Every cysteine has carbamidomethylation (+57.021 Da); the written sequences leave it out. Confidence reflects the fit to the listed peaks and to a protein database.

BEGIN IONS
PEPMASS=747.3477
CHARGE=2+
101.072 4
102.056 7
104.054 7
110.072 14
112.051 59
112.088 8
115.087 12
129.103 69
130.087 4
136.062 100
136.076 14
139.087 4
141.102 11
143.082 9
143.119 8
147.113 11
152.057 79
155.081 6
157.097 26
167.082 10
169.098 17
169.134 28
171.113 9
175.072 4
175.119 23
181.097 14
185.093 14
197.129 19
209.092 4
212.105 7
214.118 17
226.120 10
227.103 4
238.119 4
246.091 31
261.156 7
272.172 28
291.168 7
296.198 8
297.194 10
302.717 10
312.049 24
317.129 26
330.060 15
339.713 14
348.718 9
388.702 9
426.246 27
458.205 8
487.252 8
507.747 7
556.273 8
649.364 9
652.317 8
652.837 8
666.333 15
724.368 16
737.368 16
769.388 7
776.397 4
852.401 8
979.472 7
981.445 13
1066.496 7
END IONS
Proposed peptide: AAAVPT[+79.9663]PKAT[+79.9663]PPGR (low)
Observed mass: 1492.681 Da
What each peak is: Imm-R-NH3 = 112.088; a2 = 115.087; b2 = 143.082; y1 = 175.119; b3 = 214.118; y4 = 426.246

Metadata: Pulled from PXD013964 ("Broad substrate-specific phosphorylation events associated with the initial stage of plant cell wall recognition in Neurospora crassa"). Taxonomy: Neurospora crassa. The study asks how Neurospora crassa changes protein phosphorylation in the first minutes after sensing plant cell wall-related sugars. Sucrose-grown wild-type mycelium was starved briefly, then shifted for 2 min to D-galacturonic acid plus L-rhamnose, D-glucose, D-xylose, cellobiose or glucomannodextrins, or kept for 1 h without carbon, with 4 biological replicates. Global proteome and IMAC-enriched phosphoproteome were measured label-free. Sample details: strain: FGSC 2489; genotype: wild type; medium: Vogel's salts, pre-grown on 2% sucrose; treatment: glucomannodextrins; dose: 2 mM; time: 2 minute; extract: IMAC phosphopeptide enrichment. Proteolytic enzyme: trypsin. The instrument used was Q Exactive.